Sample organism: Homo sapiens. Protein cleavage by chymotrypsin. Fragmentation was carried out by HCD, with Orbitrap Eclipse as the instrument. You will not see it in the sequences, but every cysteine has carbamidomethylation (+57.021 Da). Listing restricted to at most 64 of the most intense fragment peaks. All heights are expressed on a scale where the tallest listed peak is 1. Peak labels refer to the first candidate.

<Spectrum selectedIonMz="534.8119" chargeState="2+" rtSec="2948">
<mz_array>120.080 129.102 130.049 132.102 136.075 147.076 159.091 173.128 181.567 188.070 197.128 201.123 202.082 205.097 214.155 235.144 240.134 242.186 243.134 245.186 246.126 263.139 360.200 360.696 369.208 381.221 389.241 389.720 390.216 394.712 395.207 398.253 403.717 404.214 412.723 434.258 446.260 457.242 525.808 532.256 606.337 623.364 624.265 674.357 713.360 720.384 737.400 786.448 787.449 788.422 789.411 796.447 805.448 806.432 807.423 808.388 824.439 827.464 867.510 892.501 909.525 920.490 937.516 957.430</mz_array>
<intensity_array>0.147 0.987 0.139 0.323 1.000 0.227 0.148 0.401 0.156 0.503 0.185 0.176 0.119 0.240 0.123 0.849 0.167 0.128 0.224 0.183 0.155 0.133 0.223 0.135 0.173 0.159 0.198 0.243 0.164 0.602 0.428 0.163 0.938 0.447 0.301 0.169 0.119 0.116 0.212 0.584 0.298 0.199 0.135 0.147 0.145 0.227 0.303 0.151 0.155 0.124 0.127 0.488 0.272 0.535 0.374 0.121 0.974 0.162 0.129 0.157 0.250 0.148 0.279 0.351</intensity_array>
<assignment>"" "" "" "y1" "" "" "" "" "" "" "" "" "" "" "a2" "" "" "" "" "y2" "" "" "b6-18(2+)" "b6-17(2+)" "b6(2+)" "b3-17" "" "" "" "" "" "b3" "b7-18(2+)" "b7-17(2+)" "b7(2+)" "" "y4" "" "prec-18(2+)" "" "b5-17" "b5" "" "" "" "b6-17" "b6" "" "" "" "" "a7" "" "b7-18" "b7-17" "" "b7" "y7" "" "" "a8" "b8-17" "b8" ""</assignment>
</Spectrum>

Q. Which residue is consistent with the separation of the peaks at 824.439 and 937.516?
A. For a gap of 113.077, the match is leucine or isoleucine (L/I), with residue mass 113.084.

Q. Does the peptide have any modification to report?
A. The answer is no.

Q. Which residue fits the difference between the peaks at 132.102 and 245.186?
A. The step is 113.084; leucine or isoleucine (L/I) has residue mass 113.084 and matches it.

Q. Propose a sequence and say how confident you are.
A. QLRPQNSLL, 99%